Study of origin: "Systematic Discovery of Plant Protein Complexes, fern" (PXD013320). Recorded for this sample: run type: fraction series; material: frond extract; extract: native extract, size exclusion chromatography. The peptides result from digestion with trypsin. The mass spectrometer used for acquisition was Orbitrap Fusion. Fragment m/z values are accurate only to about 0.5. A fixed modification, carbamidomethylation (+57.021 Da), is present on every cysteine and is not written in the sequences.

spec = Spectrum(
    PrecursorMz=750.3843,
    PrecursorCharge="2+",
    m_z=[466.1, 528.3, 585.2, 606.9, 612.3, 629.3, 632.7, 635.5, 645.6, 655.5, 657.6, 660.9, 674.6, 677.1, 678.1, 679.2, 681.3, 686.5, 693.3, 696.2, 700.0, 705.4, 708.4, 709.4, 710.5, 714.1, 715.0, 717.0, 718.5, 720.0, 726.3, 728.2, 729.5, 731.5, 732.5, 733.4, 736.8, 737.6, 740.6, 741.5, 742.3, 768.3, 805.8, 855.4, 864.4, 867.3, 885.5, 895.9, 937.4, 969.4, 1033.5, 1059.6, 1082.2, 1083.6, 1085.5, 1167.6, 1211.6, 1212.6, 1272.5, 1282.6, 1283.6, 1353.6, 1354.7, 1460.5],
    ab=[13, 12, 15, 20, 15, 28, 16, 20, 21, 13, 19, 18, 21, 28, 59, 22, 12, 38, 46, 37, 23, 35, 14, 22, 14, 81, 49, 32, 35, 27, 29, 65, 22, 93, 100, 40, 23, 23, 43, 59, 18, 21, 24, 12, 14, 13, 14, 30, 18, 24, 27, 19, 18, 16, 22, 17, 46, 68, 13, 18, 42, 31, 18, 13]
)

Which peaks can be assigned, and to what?
y11^2+ = 606.9; b5-17 = 612.3; b5 = 629.3; y12^2+ = 700.0; b6-18 = 708.4; b6-17 = 709.4; b6 = 726.3; p-18^2+ = 741.5; b7 = 855.4; b8 = 969.4; b10 = 1211.6; y11 = 1212.6; b11 = 1282.6; b12 = 1353.6; b12 isotope = 1354.7

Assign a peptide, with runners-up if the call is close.
TWQGRPENIEAAK, 99%

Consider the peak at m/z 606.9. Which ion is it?
The peak at m/z 606.9 is y11^2+: the last 11 residues (QGRPENIEAAK), charge 2+.